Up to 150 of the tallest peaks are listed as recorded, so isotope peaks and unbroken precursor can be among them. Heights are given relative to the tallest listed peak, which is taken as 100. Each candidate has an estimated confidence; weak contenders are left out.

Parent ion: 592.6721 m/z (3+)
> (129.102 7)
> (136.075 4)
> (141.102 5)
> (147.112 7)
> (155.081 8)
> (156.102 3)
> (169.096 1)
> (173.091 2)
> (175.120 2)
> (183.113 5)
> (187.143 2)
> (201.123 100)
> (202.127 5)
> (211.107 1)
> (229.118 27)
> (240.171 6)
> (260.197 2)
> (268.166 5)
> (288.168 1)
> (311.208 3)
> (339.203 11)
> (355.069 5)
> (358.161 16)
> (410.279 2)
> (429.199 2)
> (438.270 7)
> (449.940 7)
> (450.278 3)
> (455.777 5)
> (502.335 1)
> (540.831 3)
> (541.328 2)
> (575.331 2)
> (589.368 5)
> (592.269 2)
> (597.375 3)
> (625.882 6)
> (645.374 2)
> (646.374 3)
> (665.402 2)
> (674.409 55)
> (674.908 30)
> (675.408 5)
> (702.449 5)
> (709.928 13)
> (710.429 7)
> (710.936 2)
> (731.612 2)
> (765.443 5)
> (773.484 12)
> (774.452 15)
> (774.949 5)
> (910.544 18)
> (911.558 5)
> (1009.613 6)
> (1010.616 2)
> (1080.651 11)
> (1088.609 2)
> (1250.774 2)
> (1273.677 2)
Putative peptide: DIEAPGIAVHALSK[GG]IK
Estimated confidence: 0.99
Chemical formula: C79H134N22O24; Intensity explained: 87%; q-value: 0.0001; Organism: Mus musculus; Order not fixed by the main ion series: D1-I2
Ion assignments: 129.102 = y1-H2O | 141.102 = AP-CO internal | 147.112 = y1 | 155.081 = PG internal | 169.096 = AP internal | 201.123 = a2 | 202.127 = a2 iso1 | 211.107 = b2-H2O | 229.118 = b2 | 260.197 = y2 | 268.166 = PGI internal | 339.203 = APGI internal | 358.161 = b3 | 429.199 = b4 | 438.270 = PGIAV internal | 455.777 = y7^2 | 502.335 = y3 | 540.831 = y9^2 | 541.328 = y9^2 iso1 | 575.331 = PGIAVH internal | 589.368 = y4 | 597.375 = y10^2 | 625.882 = y11^2 | 665.402 = y12-H2O^2 | 674.409 = y12^2 | 674.908 = y12^2 iso1 | 675.408 = y12^2 iso2 | 702.449 = y5 | 709.928 = y13^2 | 710.429 = y13^2 iso1 | 710.936 = y13^2 iso2 | 765.443 = y14-H2O^2 | 773.484 = y6 | 774.452 = y14^2 | 774.949 = y14^2 iso1 | 910.544 = y7 | 1009.613 = y8 | 1010.616 = y8 iso1 | 1080.651 = y9

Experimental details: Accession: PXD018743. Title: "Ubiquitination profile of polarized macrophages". Organism(s): Mus musculus. Experimental condition: material: macrophages; treatment: vehicle (PBS); extract: K-ε-GG ubiquitin remnant peptide enrichment. The protease used was trypsin. Which instrument and fragmentation? Q Exactive and HCD.